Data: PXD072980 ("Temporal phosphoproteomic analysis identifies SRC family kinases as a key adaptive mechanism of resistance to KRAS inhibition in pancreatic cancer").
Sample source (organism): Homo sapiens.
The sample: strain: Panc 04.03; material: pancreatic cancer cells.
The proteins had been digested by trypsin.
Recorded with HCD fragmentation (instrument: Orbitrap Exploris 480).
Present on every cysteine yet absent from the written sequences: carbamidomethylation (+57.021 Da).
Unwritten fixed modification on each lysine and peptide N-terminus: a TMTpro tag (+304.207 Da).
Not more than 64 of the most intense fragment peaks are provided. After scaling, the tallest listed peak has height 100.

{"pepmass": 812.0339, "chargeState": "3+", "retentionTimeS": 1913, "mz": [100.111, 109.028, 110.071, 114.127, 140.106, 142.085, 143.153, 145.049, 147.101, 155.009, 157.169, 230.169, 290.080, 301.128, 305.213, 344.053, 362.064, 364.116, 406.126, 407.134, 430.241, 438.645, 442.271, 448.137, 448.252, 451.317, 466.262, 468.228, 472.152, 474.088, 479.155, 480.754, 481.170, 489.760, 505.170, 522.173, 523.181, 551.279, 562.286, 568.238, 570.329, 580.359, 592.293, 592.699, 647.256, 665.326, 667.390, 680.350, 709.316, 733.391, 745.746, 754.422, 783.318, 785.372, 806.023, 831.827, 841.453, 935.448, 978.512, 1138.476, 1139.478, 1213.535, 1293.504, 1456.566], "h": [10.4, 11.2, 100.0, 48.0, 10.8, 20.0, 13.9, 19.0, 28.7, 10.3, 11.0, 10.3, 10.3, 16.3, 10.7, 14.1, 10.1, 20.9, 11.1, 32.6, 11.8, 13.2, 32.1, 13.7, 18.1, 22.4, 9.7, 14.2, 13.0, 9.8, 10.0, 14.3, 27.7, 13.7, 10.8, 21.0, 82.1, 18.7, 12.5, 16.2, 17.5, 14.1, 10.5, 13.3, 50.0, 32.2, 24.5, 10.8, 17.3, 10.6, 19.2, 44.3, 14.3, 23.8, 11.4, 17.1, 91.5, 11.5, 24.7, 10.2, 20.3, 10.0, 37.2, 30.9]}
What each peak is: y1 +K 451.317, y2 +E 580.359, y3 +S 667.390, y4 +S 754.422, y5 +S 841.453, y6 +H 978.512, y6++ 489.760, b1 +H 442.271, b2 +Q 570.329, b3 +Y 733.391, b5 +SD 935.448, b5++ 468.228, b7 +Y[+79.9663]D 1293.504, b7++ 647.256, b8 +Y 1456.566, y6-H2O++ 480.754, y7-H2O++ 562.286, b10-H2O++ 831.827, p-H2O+++ 806.023, int YH 301.128, int DY[+79.9663]D 474.088, imm H 110.071, whole tag 305.213
Top candidate: HQYSDY[+79.9663]DYHSSSEK
Estimated probability: 98%
Modifications: phosphorylation on Y6; Chemical formula: C91[13C]14H151N22[15N]4O38P; Theoretical neutral mass: 2433.0771 Da; Intensity explained: 46%; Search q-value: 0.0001; Organism: Homo sapiens; Precursor neutral mass: 2433.080 Da; Residues the ladder does not order: S4-D5, Y6-D7